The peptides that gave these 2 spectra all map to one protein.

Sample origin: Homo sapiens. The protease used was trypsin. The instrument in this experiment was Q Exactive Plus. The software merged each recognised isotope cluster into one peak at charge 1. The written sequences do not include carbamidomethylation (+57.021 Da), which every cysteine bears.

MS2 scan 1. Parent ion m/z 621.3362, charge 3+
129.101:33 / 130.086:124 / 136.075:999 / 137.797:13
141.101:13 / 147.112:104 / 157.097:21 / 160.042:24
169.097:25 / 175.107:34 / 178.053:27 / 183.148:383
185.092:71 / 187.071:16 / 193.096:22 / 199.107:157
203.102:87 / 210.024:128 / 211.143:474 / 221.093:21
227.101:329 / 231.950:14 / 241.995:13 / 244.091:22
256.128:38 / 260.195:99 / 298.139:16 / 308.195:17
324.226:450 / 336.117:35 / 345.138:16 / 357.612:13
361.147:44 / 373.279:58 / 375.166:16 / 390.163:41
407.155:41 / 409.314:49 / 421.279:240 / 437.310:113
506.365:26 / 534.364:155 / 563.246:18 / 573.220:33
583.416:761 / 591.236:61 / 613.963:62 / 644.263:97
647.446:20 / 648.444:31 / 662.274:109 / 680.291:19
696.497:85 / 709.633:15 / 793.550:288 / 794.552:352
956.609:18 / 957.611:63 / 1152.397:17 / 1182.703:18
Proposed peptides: {"TTADGYAPEYPLPLIIK": "99%"}
Assignments:
136.075: immonium Y
583.416: y5
211.143: internal-PL
324.226: internal-LPL
183.148: internal-PL-CO
227.101: internal-PE
793.550: y7
421.279: internal-PLPL
199.107: internal-PE-CO
534.364: internal-PLPLI
130.086: y1-NH3
437.310: internal-LPLI
662.274: b7-H2O
147.112: y1
260.195: y2
203.102: b2
696.497: y6
185.092: b2-H2O
591.236: b6-H2O
373.279: y3
407.155: internal-ADGY
390.163: internal-PEY
256.128: b3-H2O
336.117: internal-DGY
175.107: a2
129.101: y1-H2O
169.097: internal-AP
244.091: internal-ADG
193.096: internal-GY-CO
221.093: internal-GY
647.446: internal-PLPLII
680.291: b7
1182.703: y10
956.609: y8
308.195: internal-PLP
298.139: internal-APE
187.071: internal-AD
345.138: internal-TADG
141.101: internal-AP-CO

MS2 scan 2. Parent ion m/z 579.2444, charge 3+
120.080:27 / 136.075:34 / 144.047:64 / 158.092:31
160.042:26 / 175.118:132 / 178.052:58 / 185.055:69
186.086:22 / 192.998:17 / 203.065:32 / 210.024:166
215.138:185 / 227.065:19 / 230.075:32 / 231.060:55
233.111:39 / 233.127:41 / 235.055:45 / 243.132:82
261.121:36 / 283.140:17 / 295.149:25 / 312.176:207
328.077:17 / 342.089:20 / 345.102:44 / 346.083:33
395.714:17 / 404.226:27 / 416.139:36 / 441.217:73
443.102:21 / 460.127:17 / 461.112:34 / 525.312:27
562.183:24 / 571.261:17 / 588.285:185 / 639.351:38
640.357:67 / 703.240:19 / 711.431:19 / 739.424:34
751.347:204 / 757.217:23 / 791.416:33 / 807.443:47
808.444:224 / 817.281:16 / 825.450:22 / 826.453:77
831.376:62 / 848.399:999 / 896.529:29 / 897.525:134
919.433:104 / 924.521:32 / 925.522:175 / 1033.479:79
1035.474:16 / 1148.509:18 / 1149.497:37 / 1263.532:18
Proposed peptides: {"IEDDN(deam)DNAPYFEHR": "95%"}
Assignments:
848.399: y6
312.176: y2
751.347: y5
588.285: y4
215.138: a2
175.118: y1
919.433: y7
243.132: b2
1033.479: y8
441.217: y3
831.376: y6-NH3
231.060: internal-DD
345.102: internal-N(deam)DN
233.127: internal-PY-CO
261.121: internal-PY
416.139: internal-N(deam)DNA
136.075: immonium Y
461.112: internal-DDN(deam)D
346.083: internal-DDN(deam)
203.065: internal-DD-CO
230.075: internal-DN
158.092: y1-NH3
120.080: immonium F
295.149: y2-NH3
186.086: internal-NA
703.240: b6
1148.509: y9
1263.532: y10
283.140: internal-NAP
460.127: internal-DN(deam)DN
571.261: y4-NH3
817.281: b7

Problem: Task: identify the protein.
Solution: Desmocollin-1 (DSC1, Q08554).

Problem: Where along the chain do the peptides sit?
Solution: TTADGYAPEYPLPLIIK (215-231), IEDDNDNAPYFEHR (232-245).

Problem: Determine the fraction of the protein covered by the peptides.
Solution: 31 of 894 residues covered (3%).